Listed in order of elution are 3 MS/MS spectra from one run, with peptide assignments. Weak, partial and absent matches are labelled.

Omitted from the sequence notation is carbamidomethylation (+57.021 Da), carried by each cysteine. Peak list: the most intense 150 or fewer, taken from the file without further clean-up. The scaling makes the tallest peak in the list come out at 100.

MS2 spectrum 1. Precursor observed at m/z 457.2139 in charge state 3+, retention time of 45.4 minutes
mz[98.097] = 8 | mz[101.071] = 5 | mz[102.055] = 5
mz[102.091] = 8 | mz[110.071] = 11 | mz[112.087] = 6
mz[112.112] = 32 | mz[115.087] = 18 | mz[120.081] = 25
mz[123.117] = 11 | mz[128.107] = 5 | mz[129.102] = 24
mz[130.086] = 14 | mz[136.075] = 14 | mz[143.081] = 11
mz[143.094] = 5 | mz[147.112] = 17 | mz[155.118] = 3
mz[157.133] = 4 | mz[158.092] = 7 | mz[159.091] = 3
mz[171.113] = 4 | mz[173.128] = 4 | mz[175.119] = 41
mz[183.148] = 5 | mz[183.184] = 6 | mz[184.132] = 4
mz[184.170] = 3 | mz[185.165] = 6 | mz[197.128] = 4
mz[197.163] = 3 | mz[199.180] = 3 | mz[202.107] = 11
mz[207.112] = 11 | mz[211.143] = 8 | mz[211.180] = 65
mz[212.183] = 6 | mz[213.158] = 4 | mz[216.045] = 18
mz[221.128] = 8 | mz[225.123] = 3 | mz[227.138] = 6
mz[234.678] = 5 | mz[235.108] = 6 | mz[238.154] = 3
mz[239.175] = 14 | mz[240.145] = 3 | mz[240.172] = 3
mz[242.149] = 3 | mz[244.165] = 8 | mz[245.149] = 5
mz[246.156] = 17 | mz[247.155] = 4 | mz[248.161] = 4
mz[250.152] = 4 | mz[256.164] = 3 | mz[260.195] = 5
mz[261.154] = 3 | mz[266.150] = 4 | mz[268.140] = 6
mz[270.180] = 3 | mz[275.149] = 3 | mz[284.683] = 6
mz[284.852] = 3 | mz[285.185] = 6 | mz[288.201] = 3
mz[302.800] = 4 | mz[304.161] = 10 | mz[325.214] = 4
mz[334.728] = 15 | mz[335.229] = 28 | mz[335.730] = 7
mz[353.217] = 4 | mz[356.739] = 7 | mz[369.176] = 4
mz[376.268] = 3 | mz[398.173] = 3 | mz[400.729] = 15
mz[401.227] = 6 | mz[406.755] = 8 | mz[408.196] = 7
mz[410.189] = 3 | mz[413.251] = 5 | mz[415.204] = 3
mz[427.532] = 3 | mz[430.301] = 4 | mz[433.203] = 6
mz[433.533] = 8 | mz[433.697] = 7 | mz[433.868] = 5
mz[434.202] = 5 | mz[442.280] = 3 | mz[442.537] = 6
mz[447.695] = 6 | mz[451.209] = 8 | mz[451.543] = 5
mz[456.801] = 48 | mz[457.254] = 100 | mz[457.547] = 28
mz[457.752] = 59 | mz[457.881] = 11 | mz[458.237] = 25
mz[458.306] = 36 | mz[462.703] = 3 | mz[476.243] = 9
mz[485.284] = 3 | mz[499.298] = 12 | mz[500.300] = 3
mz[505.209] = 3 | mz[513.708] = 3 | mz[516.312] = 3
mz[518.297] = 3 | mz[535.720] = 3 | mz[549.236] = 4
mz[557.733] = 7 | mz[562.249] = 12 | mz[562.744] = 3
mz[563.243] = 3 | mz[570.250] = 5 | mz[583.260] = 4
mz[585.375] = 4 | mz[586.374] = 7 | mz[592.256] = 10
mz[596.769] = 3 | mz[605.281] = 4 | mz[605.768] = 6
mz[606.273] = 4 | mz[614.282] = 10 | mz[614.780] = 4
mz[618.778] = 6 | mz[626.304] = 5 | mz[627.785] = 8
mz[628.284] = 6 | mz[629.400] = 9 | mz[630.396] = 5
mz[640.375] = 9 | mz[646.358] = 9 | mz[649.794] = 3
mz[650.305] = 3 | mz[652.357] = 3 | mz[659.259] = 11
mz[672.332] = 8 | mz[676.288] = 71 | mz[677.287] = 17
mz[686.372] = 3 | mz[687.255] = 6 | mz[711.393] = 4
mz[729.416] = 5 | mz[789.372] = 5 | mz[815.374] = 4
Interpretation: AALEGTLAETEAR with a calcium ion in place of two protons (+37.947 Da); the site is not settled, high
Precursor neutral mass: 1368.620 Da
Assigned peaks:
m/z 102.055: imm. E
m/z 112.087: imm. R-NH3
m/z 115.087: a2
m/z 143.081: b2
m/z 158.092: y1-NH3
m/z 175.119: y1
m/z 238.154: b3-H2O
m/z 246.156: y2
m/z 256.164: b3
m/z 433.533: y12+++
m/z 433.868: y12+++ isotope
m/z 434.202: y12+++ 2nd isotope
m/z 451.209: parent-H2O+++
m/z 451.543: parent-H2O+++ isotope
m/z 458.237: y4-H2O
m/z 476.243: y4
m/z 557.733: y10++
m/z 605.281: y5
m/z 605.768: y11-NH3++
m/z 606.273: y11-NH3++ isotope
m/z 614.282: y11++
m/z 614.780: y11++ isotope
m/z 649.794: y12++
m/z 676.288: b7-H2O
m/z 677.287: b7-H2O isotope

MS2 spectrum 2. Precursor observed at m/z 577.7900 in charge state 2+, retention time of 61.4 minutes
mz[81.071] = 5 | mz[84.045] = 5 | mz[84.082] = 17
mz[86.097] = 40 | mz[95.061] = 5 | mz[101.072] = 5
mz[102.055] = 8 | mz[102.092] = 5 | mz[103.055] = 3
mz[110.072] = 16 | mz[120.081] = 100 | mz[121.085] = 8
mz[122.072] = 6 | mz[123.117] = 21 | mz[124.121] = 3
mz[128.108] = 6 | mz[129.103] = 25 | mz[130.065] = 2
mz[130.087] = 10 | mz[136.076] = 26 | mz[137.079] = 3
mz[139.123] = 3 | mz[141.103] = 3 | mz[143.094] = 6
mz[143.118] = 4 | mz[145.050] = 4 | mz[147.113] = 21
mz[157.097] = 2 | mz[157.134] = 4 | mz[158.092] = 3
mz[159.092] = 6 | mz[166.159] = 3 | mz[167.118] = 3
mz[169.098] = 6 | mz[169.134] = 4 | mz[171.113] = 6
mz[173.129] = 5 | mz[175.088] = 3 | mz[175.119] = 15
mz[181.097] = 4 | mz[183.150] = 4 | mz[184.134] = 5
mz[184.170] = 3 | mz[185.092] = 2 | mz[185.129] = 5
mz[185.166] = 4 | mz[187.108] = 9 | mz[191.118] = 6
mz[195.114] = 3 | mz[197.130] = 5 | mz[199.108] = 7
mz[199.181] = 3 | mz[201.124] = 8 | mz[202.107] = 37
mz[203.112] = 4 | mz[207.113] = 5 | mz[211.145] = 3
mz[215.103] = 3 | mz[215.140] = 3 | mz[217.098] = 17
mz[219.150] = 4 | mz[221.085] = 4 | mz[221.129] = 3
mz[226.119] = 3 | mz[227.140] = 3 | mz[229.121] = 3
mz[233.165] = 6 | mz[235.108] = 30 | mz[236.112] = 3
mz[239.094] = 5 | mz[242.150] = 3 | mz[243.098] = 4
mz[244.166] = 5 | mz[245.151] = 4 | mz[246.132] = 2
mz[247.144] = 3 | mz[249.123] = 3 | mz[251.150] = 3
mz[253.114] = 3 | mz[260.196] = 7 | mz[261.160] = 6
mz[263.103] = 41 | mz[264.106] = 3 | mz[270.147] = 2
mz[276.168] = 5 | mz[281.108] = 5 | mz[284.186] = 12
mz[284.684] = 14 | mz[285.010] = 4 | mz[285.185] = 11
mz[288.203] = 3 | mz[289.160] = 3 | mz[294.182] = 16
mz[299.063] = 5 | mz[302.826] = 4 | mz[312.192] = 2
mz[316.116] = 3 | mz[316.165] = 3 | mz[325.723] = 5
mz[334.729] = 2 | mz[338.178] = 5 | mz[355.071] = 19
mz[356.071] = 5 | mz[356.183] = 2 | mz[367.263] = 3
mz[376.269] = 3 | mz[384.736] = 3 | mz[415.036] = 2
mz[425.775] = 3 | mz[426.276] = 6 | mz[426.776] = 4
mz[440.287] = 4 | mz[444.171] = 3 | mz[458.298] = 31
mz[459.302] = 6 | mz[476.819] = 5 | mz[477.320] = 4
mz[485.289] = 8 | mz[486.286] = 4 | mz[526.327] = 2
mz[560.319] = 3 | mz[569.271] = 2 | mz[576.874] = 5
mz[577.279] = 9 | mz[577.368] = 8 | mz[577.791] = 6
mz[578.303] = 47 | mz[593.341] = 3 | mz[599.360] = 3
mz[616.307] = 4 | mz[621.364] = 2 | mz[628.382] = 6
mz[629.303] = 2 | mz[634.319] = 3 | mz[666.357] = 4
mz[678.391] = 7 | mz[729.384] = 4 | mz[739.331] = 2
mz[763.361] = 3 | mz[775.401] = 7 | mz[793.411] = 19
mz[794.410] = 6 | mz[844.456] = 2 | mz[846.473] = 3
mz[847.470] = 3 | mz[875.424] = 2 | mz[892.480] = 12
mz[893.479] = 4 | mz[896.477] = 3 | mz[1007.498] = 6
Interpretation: FDVS[Formyl]GYPTIK, low; else FDVS[Formyl]GYPTLK, low
I/L variants: identical fragment masses.
Precursor neutral mass: 1153.565 Da
Assigned peaks (best match):
m/z 84.082: imm. K-NH3
m/z 86.097: imm. L/I
m/z 120.081: imm. F
m/z 121.085: imm. F isotope
m/z 129.103: y1-H2O
m/z 130.087: y1-NH3
m/z 136.076: imm. Y
m/z 137.079: imm. Y isotope
m/z 147.113: y1
m/z 235.108: a2
m/z 236.112: a2 isotope
m/z 260.196: y2
m/z 263.103: b2
m/z 264.106: b2 isotope
m/z 294.182: int PTI-H2O
m/z 312.192: int PTI
m/z 440.287: y4-H2O
m/z 458.298: y4
m/z 459.302: y4 isotope
m/z 577.791: parent++
m/z 621.364: y5
m/z 775.401: y7-H2O
m/z 793.411: y7
m/z 794.410: y7 isotope
m/z 892.480: y8
m/z 893.479: y8 isotope
m/z 1007.498: y9

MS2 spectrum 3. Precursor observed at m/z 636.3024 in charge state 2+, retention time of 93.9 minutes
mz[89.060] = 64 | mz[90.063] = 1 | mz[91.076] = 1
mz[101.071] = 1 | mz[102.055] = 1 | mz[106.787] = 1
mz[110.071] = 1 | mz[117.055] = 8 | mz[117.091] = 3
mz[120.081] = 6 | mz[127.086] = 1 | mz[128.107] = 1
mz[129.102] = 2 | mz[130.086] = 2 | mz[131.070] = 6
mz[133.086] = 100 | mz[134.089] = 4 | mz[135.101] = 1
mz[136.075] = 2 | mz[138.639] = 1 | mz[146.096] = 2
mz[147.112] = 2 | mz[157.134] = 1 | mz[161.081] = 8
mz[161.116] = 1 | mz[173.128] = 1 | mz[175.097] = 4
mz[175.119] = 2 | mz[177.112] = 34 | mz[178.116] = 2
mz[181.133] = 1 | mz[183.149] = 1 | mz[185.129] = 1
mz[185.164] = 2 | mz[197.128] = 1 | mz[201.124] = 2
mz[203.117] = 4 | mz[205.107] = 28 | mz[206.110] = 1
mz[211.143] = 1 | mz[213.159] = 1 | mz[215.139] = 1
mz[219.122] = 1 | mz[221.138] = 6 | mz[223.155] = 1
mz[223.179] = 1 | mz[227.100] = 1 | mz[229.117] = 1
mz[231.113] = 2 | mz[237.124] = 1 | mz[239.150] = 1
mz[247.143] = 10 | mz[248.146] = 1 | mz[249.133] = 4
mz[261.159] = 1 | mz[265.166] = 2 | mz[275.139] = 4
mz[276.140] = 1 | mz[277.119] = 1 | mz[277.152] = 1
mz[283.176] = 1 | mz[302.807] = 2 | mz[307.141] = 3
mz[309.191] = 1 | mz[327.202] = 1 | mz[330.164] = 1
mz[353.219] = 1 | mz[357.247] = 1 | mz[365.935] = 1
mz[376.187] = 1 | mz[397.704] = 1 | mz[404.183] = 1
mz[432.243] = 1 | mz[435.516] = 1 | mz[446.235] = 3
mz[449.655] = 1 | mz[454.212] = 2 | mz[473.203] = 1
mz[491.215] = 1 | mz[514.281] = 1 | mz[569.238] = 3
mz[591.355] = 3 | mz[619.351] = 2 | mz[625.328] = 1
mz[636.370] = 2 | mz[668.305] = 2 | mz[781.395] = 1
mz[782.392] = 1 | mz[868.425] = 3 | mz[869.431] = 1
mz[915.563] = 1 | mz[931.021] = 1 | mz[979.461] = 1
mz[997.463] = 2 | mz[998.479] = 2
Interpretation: [Delta:H(2)C(2)]-TFESLVDFCK, low
Precursor neutral mass: 1270.590 Da
Assigned peaks:
m/z 102.055: imm. E
m/z 120.081: imm. F
m/z 129.102: y1-H2O
m/z 130.086: y1-NH3
m/z 147.112: y1
m/z 247.143: a2
m/z 248.146: a2 isotope
m/z 275.139: b2
m/z 276.140: b2 isotope
m/z 307.141: y2
m/z 376.187: a3
m/z 404.183: b3
m/z 454.212: y3
m/z 473.203: b4-H2O
m/z 491.215: b4
m/z 569.238: y4
m/z 668.305: y5
m/z 781.395: y6
m/z 782.392: y6 isotope
m/z 868.425: y7
m/z 869.431: y7 isotope
m/z 979.461: y8-H2O
m/z 997.463: y8

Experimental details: The sample comes from Mus musculus. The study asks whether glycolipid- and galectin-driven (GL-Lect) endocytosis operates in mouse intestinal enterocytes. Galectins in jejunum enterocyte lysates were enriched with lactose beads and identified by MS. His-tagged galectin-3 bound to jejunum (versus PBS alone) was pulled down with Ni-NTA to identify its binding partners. Conditions of this sample: strain: C57BL/6; material: jejunum enterocytes. The enzyme used for digestion was trypsin. Fragment ions were generated by HCD.